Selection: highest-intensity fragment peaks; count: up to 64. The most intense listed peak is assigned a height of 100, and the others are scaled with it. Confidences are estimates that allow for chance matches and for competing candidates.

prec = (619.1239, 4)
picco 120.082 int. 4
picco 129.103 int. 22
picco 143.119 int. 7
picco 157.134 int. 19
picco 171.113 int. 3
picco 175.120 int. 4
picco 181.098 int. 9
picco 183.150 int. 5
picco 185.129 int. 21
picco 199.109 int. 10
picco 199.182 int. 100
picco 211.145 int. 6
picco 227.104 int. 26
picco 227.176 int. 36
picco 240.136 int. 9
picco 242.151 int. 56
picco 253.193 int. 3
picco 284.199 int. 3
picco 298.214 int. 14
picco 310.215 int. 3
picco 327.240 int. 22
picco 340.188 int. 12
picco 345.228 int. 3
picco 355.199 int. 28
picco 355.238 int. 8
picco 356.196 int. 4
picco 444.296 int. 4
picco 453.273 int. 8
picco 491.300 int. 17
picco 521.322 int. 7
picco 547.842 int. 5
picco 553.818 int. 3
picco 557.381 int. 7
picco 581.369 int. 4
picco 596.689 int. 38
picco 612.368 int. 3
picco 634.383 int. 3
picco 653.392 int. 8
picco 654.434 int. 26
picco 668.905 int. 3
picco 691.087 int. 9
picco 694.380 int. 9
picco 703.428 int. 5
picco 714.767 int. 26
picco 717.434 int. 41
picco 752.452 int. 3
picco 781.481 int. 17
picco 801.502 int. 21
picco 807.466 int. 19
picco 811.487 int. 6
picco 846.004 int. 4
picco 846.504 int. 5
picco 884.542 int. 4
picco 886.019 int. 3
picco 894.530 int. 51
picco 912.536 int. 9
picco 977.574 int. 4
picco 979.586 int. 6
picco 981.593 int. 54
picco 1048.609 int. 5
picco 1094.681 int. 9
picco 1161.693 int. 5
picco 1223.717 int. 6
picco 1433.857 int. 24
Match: LIALGLPEK(cam)PLELPMFPLVLGR
Confidence: 0.20
Competing matches: LIALGLPEKPLELPM(cam)FPLVLGR - 0.10
The fragments leave the site open.
Matched peaks (best match): y1 175.12 | y3 345.23 | y4 444.30 | y5 557.38 | y6 654.43 | y7 801.50 | b2 227.18 | b3 298.21 | a2 199.18 | internal-ALG 242.15 | internal-LGL 284.20 | internal-PLV 310.22 | internal-LPE 340.19 | internal-IALG 355.24 | internal-PLEL 453.27 | imm(F) 120.08

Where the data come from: The biological material was derived from Arabidopsis thaliana. Sample details: strain: Col-0; genotype: wild type; material: seedlings (cotyledons); treatment: lincomycin; time: 6 days after sowing; extract: soluble protein fraction. Proteins were digested with trypsin. Run on Q Exactive.